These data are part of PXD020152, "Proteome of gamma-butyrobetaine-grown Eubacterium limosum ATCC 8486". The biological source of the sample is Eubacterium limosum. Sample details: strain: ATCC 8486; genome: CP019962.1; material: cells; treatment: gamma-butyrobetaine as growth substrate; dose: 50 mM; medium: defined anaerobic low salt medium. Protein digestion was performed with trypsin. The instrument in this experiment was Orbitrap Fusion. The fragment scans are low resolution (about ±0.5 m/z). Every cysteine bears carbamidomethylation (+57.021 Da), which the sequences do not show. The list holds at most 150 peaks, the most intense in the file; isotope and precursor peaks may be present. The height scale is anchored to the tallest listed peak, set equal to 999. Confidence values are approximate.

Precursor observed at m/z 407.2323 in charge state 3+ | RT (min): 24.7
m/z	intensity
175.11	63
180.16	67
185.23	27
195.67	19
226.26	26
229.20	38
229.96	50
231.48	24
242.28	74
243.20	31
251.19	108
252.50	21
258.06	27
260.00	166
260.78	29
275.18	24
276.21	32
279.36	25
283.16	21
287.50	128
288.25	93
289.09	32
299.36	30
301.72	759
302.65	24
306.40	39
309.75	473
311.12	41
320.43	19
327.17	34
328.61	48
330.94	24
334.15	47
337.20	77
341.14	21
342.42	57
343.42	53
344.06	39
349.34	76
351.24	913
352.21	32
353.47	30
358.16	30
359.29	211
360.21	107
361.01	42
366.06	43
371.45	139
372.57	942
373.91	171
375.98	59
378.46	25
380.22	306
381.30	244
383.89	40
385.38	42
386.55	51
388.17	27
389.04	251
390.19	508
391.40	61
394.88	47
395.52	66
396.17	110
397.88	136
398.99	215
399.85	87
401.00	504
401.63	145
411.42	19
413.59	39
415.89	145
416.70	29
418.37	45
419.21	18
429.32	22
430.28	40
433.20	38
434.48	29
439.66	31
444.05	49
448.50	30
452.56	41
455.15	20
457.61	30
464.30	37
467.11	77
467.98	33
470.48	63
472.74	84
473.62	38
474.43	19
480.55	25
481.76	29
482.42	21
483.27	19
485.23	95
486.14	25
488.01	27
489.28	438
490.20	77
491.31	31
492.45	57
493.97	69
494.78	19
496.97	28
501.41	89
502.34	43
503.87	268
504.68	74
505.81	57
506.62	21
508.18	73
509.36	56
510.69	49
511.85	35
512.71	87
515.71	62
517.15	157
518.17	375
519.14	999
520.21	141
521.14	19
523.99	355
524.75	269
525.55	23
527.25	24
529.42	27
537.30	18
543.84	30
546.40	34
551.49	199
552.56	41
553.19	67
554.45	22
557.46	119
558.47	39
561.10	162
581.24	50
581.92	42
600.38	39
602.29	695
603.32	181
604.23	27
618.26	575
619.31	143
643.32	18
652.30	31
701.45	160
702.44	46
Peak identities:
519.14	y4
351.24	b6²⁺
301.72	b5²⁺
602.29	b5
618.26	y5
390.19	y3
309.75	y5²⁺
489.28	b4
603.32	b5 13C
701.45	b6
415.89	b7²⁺
619.31	y5 13C
520.21	y4 13C
472.74	b8²⁺
490.20	b4 13C
175.11	y1
702.44	b6 13C
Peptide candidates:
1) KVNFLVENTR - near certain
Chemical formula: C54H90N16O16 | Error: +2.5 ppm | Share of listed intensity explained: 39% | Bonds covered: 6 of 9 | Protein: DNA-directed RNA polymerase subunit alpha (rpoA, A0A0U2WQZ9) | Species: Eubacterium limosum | Residues the ladder does not order: K1-F4